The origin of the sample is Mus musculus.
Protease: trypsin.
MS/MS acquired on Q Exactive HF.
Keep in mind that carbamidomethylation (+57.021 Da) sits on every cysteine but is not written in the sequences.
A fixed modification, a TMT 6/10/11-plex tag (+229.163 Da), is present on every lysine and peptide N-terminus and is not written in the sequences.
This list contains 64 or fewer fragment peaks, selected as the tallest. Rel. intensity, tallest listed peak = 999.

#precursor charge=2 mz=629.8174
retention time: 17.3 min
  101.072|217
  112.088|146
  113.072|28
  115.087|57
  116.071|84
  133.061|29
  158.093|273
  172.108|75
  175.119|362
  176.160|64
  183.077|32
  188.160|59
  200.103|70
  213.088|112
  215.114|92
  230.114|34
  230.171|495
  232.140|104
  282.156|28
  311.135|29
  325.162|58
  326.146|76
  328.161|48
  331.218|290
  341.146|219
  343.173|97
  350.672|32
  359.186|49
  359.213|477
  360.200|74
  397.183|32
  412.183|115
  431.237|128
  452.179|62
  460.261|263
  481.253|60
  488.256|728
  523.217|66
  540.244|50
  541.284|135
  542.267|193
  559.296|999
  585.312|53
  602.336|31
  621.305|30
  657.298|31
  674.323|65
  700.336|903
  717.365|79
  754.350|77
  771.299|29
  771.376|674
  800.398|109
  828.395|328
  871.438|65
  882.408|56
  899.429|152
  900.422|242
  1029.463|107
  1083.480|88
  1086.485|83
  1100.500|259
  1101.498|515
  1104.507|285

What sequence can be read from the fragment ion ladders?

The neutral mass is 1257.620 Da for the 2+ precursor at m/z 629.8174.

y ions read from the C-terminal end; the starting point is water plus a proton (19.018):
y1 175.119: +156.101 = R
y2 232.140: +57.021 = G
y3 360.200: +128.060 = Q
y4 431.237: +71.037 = A
y5 559.296: +128.059 = Q
y6 674.323: +115.027 = D
y7 771.376: +97.053 = P
y8 900.422: +129.046 = E
Gap from the last y ion to MH+: 358.21 = E with the terminal +229.16

From a start of one proton (1.007), the b ions read from the N-terminal end:
b1 359.213: +358.206 = E with the terminal +229.16
b2 488.256: +129.043 = E
b3 585.312: +97.056 = P
b4 700.336: +115.024 = D
b5 828.395: +128.059 = Q
b6 899.429: +71.034 = A
From the final b ion to the whole peptide (MH+ minus water): 341.19 = an unread stretch

matched_peptide = EEPDQAQGR; calculated_mass = 1257.615 Da.

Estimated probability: 99%
Marked peaks: 559.296 [y5], 700.336 [b4], 488.256 [b2], 771.376 [y7], 230.171 [whole tag], 359.213 [b1], 175.119 [y1], 828.395 [b5], 331.218 [a1], 158.093 [y1-NH3], 460.261 [a2], 900.422 [y8], 341.146 [int. PDQ], 101.072 [imm(Q)], 542.267 [y5-NH3], 899.429 [b6], 112.088 [imm(R-NH3)], 431.237 [y4], 412.183 [int. PDQA], 213.088 [int. PD], 800.398 [a5], 232.140 [y2], 343.173 [y3-NH3], 215.114 [y2-NH3], 754.350 [y7-NH3], 172.108 [int. QA-CO], 360.200 [y3], 200.103 [int. QA], 871.438 [a6], 674.323 [y6], 882.408 [b6-NH3], 585.312 [b3], 540.244 [int. PDQAQ], 328.161 [int. QAQ], 657.298 [y6-NH3], 621.305 [precursor-NH3²⁺]